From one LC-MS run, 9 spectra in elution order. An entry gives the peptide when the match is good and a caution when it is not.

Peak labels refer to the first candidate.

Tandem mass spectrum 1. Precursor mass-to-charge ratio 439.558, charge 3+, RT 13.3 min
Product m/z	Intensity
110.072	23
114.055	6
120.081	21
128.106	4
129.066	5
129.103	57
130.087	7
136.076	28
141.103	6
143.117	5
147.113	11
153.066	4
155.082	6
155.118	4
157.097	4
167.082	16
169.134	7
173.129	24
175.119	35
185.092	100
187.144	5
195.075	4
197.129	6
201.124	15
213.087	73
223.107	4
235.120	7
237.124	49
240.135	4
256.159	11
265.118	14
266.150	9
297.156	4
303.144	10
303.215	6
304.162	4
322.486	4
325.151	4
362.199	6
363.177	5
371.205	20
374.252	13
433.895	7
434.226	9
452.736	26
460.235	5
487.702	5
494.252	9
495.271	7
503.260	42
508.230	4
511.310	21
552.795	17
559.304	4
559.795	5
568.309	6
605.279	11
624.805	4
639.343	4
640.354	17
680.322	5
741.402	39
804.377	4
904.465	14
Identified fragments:
175.12,y1 +R
303.22,y2 +K
374.25,y3 +A
511.31,y4 +H
256.16,y4++
640.35,y5 +E
741.40,y6 +T
371.21,y6++
904.47,y7 +Y
452.74,y7++
503.26,y8++ +T
552.80,y9++ +V
213.09,b2 +[Delta:H(2)C(2)]-DA
362.20,y6-H2O++
494.25,y8-H2O++
195.08,b2-H2O
114.06,a1
185.09,a2
173.13,VT-CO internal
201.12,VT internal
237.12,TY-CO internal
265.12,TY internal
110.07,Imm-H
136.08,Imm-Y
Sequence: [Delta:H(2)C(2)]-DAVTYTEHAKR (80%)

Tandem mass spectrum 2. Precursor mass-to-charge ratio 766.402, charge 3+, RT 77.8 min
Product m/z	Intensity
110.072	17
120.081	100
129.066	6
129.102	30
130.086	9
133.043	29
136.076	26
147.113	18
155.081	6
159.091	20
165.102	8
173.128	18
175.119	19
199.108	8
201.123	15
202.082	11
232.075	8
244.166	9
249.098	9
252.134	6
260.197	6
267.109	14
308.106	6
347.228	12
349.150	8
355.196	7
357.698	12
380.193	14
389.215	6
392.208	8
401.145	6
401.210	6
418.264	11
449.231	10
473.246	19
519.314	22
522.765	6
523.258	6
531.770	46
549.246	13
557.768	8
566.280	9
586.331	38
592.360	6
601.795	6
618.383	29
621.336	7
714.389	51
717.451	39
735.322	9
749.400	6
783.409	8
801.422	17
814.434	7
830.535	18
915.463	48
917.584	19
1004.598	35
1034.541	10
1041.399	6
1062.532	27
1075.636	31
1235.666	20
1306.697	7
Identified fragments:
147.11,y1 +K
347.23,y3 +TV
418.26,y4 +A
519.31,y5 +T
618.38,y6 +V
717.45,y7 +V
830.54,y8 +L
1004.60,y10 +SS
1075.64,y11 +A
1235.67,y12 +C[Carbamidomethyl]
473.25,b4
586.33,b5 +L
714.39,b6 +Q
357.70,b6++
801.42,b7 +S
401.21,b7++
915.46,b8 +N
1062.53,b9 +F
531.77,b9++
129.10,y1-H2O
130.09,y1-NH3
201.12,y4-NH3++
783.41,b7-H2O
392.21,b7-H2O++
449.23,b8-H2O++
522.77,b9-H2O++
523.26,b9-NH3++
1034.54,a9
202.08,SN internal
232.08,C[Carbamidomethyl]A internal
308.11,FC[Carbamidomethyl] internal
349.15,SNF internal
120.08,Imm-F
133.04,Imm-C(cam)
Sequence: [Carbamidomethyl]-RTGTLQSNFC[Carbamidomethyl]ASSLVVTATVK (70%)

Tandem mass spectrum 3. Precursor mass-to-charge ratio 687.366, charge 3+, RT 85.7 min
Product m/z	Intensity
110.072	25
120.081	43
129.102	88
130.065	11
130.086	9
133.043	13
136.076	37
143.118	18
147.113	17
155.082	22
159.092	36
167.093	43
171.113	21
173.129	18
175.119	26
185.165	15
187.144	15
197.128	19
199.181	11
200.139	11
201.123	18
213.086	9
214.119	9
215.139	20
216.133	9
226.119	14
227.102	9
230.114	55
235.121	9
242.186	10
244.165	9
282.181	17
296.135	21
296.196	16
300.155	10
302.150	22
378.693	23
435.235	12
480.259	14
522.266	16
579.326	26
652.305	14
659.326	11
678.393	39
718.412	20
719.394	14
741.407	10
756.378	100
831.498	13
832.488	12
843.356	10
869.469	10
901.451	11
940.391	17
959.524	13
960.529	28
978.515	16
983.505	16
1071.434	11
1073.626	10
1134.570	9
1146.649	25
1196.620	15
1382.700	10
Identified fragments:
175.12,y1 +R
435.24,y3 +PY
522.27,y4 +S
659.33,y5 +H
756.38,y6 +P
378.69,y6++
869.47,y7 +I
983.51,y8 +N
1196.62,y11 +GGV
1382.70,y12 +W
296.14,b2 +H[Carbamidomethyl]T
480.26,b4 +IA
579.33,b5 +V
678.39,b6 +V
978.52,b9 +WGG
167.09,a1
214.12,GGV internal
110.07,Imm-H
136.08,Imm-Y
159.09,Imm-W
Sequence: H[Carbamidomethyl]TIAVVWGGVNIPHSPYR (55%); else [Carbamidomethyl]-HTIAVVWGGVNIPHSPYR (15%)

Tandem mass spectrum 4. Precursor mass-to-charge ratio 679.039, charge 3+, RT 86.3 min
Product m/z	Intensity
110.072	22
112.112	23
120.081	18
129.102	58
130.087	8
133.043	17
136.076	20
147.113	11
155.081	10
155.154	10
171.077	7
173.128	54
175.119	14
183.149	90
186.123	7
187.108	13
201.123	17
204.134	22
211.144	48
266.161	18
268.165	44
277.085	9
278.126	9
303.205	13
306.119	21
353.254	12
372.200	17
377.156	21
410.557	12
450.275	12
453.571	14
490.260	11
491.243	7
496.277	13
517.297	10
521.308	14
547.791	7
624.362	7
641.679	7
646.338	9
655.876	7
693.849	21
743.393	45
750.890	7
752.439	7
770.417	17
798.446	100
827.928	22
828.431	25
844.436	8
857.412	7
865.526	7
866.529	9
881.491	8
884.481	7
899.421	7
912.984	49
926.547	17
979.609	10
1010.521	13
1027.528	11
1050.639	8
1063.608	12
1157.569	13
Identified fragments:
175.12,y1 +R
798.45,y8
926.55,y9 +K
1063.61,y10 +H
624.36,y12++ +LA
770.42,y14++ +YE
827.93,y15++ +D
884.48,y16++ +L
912.98,y17++ +G
211.14,b2 +[Delta:H(2)C(2)]-LA
268.17,b3 +G
496.28,b5 +LD
112.11,a1
183.15,a2
155.08,PG internal
266.16,HK internal
110.07,Imm-H
136.08,Imm-Y
828.43,y15++ iso1
Sequence: [Delta:H(2)C(2)]-LAGLDYELAHKPGLVAGER (85%)

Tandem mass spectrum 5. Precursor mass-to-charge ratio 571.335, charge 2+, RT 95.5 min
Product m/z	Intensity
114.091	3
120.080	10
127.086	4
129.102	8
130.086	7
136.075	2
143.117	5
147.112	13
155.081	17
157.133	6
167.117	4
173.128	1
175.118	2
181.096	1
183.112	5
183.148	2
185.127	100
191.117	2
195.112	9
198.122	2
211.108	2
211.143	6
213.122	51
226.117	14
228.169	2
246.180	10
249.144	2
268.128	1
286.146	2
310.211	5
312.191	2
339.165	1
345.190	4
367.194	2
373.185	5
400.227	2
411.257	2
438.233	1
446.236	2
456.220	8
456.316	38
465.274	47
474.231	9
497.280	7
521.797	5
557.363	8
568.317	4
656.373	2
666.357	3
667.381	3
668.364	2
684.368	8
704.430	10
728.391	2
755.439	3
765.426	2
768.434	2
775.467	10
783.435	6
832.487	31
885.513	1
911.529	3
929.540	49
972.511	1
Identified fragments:
147.11,y1 +K
246.18,y2 +V
456.32,y4 +PL
557.36,y5 +T
704.43,y6 +F
775.47,y7 +A
832.49,y8 +G
929.54,y9 +P
465.27,y9++
213.12,b2 +[Delta:H(2)C(2)]-VS
367.19,b4 +PG
438.23,b5 +A
129.10,y1-H2O
130.09,y1-NH3
228.17,y2-H2O
911.53,y9-H2O
195.11,b2-H2O
185.13,a2
127.09,PG-CO internal
155.08,PG internal
183.15,PL-CO internal
211.14,PL internal
226.12,PGA internal
310.21,PLV internal
312.19,TPL internal
373.19,PGAF internal
411.26,TPLV internal
474.23,PGAFT internal
120.08,Imm-F
Sequence: [Delta:H(2)C(2)]-VSPGAFTPLVK (50%)

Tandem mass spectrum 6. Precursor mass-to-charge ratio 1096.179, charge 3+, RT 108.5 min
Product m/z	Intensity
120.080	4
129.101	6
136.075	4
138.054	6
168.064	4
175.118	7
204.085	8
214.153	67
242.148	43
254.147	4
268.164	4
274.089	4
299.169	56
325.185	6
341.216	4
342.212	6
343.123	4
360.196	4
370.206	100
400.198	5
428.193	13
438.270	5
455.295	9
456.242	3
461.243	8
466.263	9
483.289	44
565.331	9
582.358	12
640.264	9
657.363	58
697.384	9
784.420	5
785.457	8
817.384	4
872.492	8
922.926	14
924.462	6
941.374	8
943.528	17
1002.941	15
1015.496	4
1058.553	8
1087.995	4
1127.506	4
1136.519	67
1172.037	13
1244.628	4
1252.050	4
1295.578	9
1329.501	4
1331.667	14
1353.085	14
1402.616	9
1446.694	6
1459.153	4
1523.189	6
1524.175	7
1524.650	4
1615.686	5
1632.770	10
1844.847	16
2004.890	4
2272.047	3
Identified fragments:
175.12,y1 +R
360.20,y3 +NA
461.24,y4 +T
657.36,y6 +PV
785.46,y7 +K
872.49,y8 +S
943.53,y9 +A
1058.55,y10 +D
1244.63,y11 +W
1331.67,y12 +S
1446.69,y13 +D
1632.77,y14 +W
1844.85,y16 +PD
922.93,y16++
2004.89,y17 +C[Carbamidomethyl]
1002.94,y17++
1088.00,y19++ +GL
2272.05,y20 +P
1136.52,y20++
1172.04,y21++ +A
1252.05,y22++ +C[Carbamidomethyl]
1295.58,y23++ +S
1353.09,y24++ +D
1402.62,y25++ +V
1459.15,y26++ +L
1523.19,y28++ +GA
242.15,b2 +[Carbamidomethyl]-AL
299.17,b3 +G
370.21,b4 +A
483.29,b5 +L
582.36,b6 +V
697.38,b7 +D
784.42,b8 +S
1127.51,y20-H2O++
214.15,a2
342.21,a4
455.30,a5
268.16,PGL internal
341.22,GALV internal
428.19,PGLC[Carbamidomethyl] internal
Sequence: [Carbamidomethyl]-ALGALVDSC[Carbamidomethyl]APGLC[Carbamidomethyl]PDWDSWDASKPVTNAR (75%)

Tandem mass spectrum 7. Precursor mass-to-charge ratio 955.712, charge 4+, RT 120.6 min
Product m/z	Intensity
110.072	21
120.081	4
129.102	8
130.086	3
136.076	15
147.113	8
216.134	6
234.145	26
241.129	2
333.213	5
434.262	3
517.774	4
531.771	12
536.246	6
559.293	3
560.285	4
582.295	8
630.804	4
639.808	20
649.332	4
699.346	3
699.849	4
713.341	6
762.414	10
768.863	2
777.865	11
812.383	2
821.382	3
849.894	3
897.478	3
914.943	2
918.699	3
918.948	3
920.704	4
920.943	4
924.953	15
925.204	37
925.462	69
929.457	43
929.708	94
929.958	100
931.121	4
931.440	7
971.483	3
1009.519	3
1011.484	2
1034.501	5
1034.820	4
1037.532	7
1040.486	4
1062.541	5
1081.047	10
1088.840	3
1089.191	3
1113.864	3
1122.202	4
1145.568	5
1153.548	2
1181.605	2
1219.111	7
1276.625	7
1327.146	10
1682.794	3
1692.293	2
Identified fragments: nothing assigned
Sequence: unknown

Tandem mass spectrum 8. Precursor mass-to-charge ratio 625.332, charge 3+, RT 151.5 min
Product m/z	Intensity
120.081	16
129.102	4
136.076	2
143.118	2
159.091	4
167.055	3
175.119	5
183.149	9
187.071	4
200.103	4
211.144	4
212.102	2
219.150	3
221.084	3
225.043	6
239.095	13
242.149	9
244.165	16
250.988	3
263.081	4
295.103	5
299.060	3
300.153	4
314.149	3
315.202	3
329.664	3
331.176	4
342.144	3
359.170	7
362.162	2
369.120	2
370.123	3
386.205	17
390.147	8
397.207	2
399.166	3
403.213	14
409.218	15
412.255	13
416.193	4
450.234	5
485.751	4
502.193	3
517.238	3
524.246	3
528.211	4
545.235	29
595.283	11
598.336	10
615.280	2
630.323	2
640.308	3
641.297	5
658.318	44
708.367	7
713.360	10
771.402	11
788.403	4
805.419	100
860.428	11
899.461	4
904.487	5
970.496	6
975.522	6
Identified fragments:
175.12,y1 +R
409.22,y3 +SF
524.25,y4 +D
595.28,y5 +A
708.37,y6 +L
805.42,y7 +P
403.21,y7++
904.49,y8 +V
975.52,y9 +A
212.10,b2 +[Delta:H(2)C(2)]-QG
359.17,b3 +F
416.19,b4 +G
545.24,b5 +E
658.32,b6 +L
771.40,b7 +L
899.46,b8 +Q
970.50,b9 +A
342.14,b3-NH3
399.17,b4-NH3
528.21,b5-NH3
640.31,b6-H2O
641.30,b6-NH3
331.18,a3
517.24,a5
630.32,a6
183.15,PL-CO internal
187.07,GE internal
200.10,QA internal
211.14,PL internal
242.15,LQ internal
300.15,GEL internal
397.21,PLAD internal
412.26,LQAV internal
120.08,Imm-F
Sequence: [Delta:H(2)C(2)]-QGFGELLQAVPLADSFR (90%)

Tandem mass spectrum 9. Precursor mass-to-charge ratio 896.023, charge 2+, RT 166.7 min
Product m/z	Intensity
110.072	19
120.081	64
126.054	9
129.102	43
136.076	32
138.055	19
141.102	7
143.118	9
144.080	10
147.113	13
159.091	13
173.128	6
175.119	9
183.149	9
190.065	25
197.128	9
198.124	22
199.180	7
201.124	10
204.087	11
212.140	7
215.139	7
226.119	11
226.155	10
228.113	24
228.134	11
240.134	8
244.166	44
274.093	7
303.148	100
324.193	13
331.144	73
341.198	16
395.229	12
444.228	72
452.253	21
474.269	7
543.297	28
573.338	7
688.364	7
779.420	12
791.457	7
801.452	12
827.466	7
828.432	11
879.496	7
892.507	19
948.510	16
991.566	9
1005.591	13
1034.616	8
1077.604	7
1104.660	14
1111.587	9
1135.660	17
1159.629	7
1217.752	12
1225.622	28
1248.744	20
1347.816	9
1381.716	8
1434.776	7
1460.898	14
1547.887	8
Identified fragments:
147.11,y1 +K
244.17,y2 +P
1034.62,y8
1135.66,y9 +T
1248.74,y10 +I
1347.82,y11 +V
1460.90,y12 +L
331.14,b2 +[Carbamidomethyl]-C[Carbamidomethyl]I
444.23,b3 +L
543.30,b4 +V
1547.89,b12
129.10,y1-H2O
226.16,y2-H2O
190.07,a1
303.15,a2
197.13,IT-H2O internal
215.14,IT internal
110.07,Imm-H
159.09,Imm-W
Sequence: [Carbamidomethyl]-C[Carbamidomethyl]ILVITWIQHLIPK (65%)

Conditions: Derived from Homo sapiens. Experimental condition: strain: LN308 glioblastoma cell line; material: conditioned medium (secretome); medium: serum-free DMEM; extract: ethanol-precipitated proteins, tryptic digest. Proteins were cut into peptides with trypsin. The spectra come from Q Exactive, and fragmentation was by HCD.